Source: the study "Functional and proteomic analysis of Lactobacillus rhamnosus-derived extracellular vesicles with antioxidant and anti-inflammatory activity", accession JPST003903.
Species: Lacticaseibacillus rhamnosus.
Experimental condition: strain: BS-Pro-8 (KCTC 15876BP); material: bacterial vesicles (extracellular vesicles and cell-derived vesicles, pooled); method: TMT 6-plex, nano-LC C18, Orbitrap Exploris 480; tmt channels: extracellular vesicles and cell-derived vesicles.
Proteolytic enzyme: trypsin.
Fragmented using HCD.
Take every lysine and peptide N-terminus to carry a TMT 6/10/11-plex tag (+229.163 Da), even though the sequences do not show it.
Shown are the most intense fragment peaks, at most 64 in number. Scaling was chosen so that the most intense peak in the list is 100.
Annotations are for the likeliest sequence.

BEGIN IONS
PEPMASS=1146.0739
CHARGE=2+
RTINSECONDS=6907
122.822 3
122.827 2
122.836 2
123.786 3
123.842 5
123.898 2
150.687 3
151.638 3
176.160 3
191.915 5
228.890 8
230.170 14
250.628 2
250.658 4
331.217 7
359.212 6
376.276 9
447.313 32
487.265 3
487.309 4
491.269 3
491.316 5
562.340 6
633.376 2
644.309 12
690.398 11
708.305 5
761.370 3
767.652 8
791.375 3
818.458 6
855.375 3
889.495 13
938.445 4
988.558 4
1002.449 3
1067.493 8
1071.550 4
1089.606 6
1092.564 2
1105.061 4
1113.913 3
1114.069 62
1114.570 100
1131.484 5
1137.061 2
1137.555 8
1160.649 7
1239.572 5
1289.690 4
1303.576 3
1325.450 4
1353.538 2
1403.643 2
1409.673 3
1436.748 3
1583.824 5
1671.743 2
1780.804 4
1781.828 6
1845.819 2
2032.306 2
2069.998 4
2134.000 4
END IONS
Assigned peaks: tag ion 230.170; a1 331.217; b1 359.212; y1 376.276; y2 447.313; y3 562.340; y4 633.376; b4-CH4SO 644.309; y5 690.398; b4 708.305; b5-CH4SO 791.375; y6 818.458; b5 855.375; y7 889.495; b6-CH4SO 938.445; y8 988.558; b6 1002.449; b7-CH4SO 1067.493; y9 1089.606; precursor-CH4SO^2 1114.069; precursor-CH4SO^2+i 1114.570; b7 1131.484; precursor-H2O^2 1137.061; precursor-NH3^2 1137.555; y10 1160.649; b9-CH4SO 1239.572; y11 1289.690; b9 1303.576; b11-CH4SO 1409.673; y12 1436.748; y13 1583.824
Call: EM(ox)SDFFEATVAQGADAK
How sure: 0.99
Molecular formula: C94[13C]8H157N21[15N]2O34S
Theoretical neutral mass: 2290.1193 Da
Precursor mass error: +6.1 ppm
Explained intensity: 75%
Bond coverage: 14 of 16
Source protein: Aspartyl/glutamyl-tRNA(Asn/Gln) amidotransferase subunit B (gatB, A0AAC9Q1Z1)
Residues: 323-339
Species: Lacticaseibacillus rhamnosus
Observed mass: 2290.133 Da